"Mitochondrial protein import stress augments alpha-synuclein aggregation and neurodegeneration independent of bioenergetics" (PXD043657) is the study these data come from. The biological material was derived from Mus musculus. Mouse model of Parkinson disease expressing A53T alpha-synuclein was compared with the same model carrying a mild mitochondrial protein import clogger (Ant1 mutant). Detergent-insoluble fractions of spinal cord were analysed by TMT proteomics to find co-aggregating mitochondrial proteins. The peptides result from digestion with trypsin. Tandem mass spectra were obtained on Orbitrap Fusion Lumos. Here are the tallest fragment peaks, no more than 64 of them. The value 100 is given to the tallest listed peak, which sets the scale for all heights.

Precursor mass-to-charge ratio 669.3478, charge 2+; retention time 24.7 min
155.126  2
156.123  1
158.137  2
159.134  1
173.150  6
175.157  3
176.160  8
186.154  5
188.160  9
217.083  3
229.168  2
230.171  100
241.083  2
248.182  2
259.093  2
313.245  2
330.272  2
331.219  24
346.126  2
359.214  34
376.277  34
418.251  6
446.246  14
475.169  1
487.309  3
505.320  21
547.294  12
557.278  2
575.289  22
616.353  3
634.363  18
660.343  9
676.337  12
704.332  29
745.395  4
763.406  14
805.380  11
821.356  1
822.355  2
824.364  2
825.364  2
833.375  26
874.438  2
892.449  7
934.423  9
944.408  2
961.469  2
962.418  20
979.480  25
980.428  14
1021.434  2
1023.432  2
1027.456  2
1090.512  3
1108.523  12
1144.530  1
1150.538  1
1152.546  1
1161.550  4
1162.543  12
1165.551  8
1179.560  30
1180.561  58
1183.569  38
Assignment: (tmt)-ESEEEEK(tmt)
Match probability: 0.99
Close rivals: nothing close
Mods: a TMT 6/10/11-plex tag on the N-terminus and a TMT 6/10/11-plex tag on K7
Elemental formula: C50[13C]8H94N10[15N]2O23
Calculated monoisotopic mass: 1336.6764 Da
Mass error: +3.5 ppm
Share of listed intensity explained: 66%
Backbone bonds with an ion: 6 of 6
Protein: Neurofilament light polypeptide (Nefl, P08551)
Species: Mus musculus
Neutral mass: 1336.681 Da
Stretches of unproven order: none
Ion assignments: {"217.083": "internal-SE", "230.171": "cleaved tag", "241.083": "internal-EE-H2O", "259.093": "internal-EE", "331.219": "a1+", "346.126": "internal-SEE", "359.214": "b1+", "376.277": "y1+", "418.251": "a2+", "446.246": "b2+", "475.169": "internal-SEEE", "487.309": "y2-H2O+", "505.320": "y2+", "547.294": "a3+", "557.278": "b3-H2O+", "575.289": "b3+", "616.353": "y3-H2O+", "634.363": "y3+", "660.343": "precursor-H2O++", "676.337": "a4+", "704.332": "b4+", "745.395": "y4-H2O+", "763.406": "y4+", "805.380": "a5+", "833.375": "b5+", "874.438": "y5-H2O+", "892.449": "y5+", "934.423": "a6+", "944.408": "b6-H2O+", "961.469": "y6-H2O+", "962.418": "b6+", "979.480": "y6+"}